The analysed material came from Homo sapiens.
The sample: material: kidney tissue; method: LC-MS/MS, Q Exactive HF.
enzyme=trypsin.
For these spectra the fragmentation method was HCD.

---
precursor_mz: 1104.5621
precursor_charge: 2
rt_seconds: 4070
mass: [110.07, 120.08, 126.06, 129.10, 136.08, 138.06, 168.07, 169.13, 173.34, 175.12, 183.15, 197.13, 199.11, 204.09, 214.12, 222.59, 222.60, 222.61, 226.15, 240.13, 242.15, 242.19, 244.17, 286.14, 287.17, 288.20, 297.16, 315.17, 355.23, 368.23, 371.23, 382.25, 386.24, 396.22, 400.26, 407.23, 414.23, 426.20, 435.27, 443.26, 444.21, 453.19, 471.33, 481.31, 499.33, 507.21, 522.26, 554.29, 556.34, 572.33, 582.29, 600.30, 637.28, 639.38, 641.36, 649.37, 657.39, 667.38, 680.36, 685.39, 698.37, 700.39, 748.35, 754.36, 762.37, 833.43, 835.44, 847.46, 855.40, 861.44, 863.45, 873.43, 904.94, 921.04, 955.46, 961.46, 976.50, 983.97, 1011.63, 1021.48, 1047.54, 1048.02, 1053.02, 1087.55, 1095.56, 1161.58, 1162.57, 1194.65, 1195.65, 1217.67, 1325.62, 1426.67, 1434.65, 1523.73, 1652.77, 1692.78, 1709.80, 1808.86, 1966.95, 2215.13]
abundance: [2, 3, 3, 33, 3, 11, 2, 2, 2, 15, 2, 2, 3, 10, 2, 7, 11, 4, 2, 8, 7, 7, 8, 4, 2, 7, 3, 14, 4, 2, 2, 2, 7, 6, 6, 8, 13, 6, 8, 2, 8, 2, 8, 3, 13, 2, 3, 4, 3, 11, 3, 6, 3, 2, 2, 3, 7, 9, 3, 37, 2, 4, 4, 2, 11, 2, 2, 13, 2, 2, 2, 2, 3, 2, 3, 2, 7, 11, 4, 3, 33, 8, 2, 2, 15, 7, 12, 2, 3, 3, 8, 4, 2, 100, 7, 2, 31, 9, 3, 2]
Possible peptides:
  LKGTVGEPTYDAEFQHFLR [high, 99%]
Calculated mass: 2207.1011 Da
Precursor error: +3.9 ppm
Bond coverage: 18 of 18
Taxon: Homo sapiens
Precursor neutral mass: 2207.110 Da
Order not shown by the fragments: none
Ion assignments:
y1: 175.12
y2: 288.20
y3: 435.27
y4: 572.33
y5: 700.39
y6: 847.46
y7: 976.50
y8: 1047.54
y9: 1162.57
y10: 1325.62
y11: 1426.67
y12: 1523.73
y12++: 762.37
y13: 1652.77
y14: 1709.80
y14++: 855.40
y15: 1808.86
y15++: 904.94
y16++: 955.46
y17: 1966.95
y17++: 983.97
y18++: 1048.02
b2: 242.19
b4: 400.26
b5: 499.33
b6: 556.34
b7: 685.39
b11: 1161.58
y14-NH3: 1692.78
b4-H2O: 382.25
b5-H2O: 481.31
b7-H2O: 667.38
a5: 471.33
a7: 657.39
precursor-H2O++: 1095.56
internal PT: 199.11
internal VGE: 286.14
internal KGT: 287.17
internal GTVG: 315.17
internal KGTV: 386.24
immonium H: 110.07
immonium F: 120.08
immonium Y: 136.08